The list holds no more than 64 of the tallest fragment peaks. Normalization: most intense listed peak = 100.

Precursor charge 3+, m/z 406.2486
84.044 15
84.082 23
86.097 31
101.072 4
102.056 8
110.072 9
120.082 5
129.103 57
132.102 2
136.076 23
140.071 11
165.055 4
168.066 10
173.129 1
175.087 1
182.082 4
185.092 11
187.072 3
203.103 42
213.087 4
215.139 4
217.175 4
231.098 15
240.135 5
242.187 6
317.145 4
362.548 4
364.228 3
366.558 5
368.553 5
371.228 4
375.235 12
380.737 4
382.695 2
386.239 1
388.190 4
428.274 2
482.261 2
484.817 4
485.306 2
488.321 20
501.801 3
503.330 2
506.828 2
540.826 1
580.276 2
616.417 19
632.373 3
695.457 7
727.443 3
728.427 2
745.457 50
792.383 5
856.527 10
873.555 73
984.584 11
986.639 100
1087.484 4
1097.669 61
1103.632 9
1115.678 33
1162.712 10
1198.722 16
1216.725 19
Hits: {"TELKEKLRSI": "99%"}
Molecular formula: C53H97N15O17; Calculated mass: 1215.7187 Da; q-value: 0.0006; From protein: Alpha-2-macroglobulin receptor-associated protein (LRPAP1, P30533); Protein positions: 222-231; Species: Homo sapiens; Precursor neutral mass: 1215.724 Da
Assigned peaks:
132.102 → y1
375.235 → y3
488.321 → y4
616.417 → y5
745.457 → y6
873.555 → y7
986.639 → y8
1115.678 → y9
231.098 → b2
727.443 → y6-H2O
728.427 → y6-NH3
364.228 → y6-H2O 2+
856.527 → y7-NH3
428.274 → y7-H2O 2+
484.817 → y8-H2O 2+
485.306 → y8-NH3 2+
1097.669 → y9-H2O
213.087 → b2-H2O
203.103 → a2
1216.725 → precursor
242.187 → int(LK)
371.228 → int(ELK)
386.239 → int(KEK)
84.044 → immonium E-H2O
84.082 → immonium K-NH3
86.097 → immonium L/I
102.056 → immonium E

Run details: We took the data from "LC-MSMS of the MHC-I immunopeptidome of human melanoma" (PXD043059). The sample was obtained from Homo sapiens. Experimental condition: extract: MHC class I immunoprecipitated peptides. Enzyme: none (no digestion step). MS instrument: orbitrap.